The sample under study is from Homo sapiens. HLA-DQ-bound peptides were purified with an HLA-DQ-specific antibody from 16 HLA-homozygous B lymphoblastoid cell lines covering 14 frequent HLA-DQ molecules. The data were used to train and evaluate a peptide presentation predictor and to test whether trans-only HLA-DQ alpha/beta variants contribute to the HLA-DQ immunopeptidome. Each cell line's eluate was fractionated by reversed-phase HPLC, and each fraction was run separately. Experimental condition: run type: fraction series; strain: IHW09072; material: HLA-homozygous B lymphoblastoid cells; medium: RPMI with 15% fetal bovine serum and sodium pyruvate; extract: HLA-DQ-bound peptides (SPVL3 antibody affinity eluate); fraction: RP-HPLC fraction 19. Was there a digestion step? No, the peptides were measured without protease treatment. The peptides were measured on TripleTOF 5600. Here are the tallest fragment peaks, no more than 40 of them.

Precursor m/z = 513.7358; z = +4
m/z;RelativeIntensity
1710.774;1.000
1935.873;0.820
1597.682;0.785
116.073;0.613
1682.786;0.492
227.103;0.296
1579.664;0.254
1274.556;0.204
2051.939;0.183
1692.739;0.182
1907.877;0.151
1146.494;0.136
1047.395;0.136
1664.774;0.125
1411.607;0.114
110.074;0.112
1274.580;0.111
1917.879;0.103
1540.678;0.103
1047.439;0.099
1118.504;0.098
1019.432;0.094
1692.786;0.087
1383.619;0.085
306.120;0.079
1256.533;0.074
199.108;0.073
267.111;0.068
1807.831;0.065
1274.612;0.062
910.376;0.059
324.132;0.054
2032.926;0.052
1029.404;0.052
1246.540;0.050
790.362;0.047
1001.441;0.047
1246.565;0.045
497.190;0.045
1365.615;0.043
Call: EEQRYTCHVQHEGLPEP - 99%
Theoretical neutral mass: 2050.9167 Da
Bonds covered: 10 of 16
Precursor neutral mass: 2050.914 Da
Fragment matches:
| m/z | ion |
|---|---|
| 116.073 | y(1) |
| 910.376 | b(7) |
| 1047.439 | b(8) |
| 1146.494 | b(9) |
| 1274.556 | b(10) |
| 1411.607 | b(11) |
| 1540.678 | b(12) |
| 1597.682 | b(13) |
| 1710.774 | b(14) |
| 1807.831 | b(15) |
| 227.103 | y(2)-H2O |
| 790.362 | b(6)-NH3 |
| 1029.404 | b(8)-H2O |
| 1256.533 | b(10)-H2O |
| 1579.664 | b(13)-H2O |
| 1692.739 | b(14)-H2O |
| 1019.432 | a(8) |
| 1118.504 | a(9) |
| 1246.565 | a(10) |
| 1383.619 | a(11) |
| 1682.786 | a(14) |
| 2051.939 | p |
| 267.111 | int HE |
| 306.120 | int HEG-H2O |
| 324.132 | int HEG |
| 110.074 | imm H |